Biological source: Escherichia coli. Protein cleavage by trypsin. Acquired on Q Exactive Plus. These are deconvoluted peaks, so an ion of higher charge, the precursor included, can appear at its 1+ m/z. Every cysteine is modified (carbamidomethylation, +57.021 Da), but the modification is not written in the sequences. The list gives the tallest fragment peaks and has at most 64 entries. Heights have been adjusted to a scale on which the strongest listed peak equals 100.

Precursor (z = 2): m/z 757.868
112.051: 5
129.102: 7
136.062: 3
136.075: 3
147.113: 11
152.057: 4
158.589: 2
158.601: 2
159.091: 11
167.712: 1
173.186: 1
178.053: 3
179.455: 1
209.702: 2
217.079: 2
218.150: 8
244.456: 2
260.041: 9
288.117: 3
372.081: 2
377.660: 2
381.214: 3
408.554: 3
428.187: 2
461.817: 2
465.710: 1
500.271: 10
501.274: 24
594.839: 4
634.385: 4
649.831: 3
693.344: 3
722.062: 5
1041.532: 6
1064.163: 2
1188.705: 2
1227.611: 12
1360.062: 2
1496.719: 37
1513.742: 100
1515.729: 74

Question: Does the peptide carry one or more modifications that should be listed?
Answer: Negative.

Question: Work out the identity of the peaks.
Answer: y1 +K at 147.11, y2 +A at 218.15, y3 +Y at 381.21, y9 at 1041.53, y10 +W at 1227.61, y11(2+) +A at 649.83, y12(2+) +S at 693.34, b2 +ES at 217.08, b3 +A at 288.12, y1-18 at 129.10, imm. Y at 136.08, imm. W at 159.09

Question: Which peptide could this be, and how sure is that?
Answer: ESAWNEKFAAYAK
Est. probability: 0.99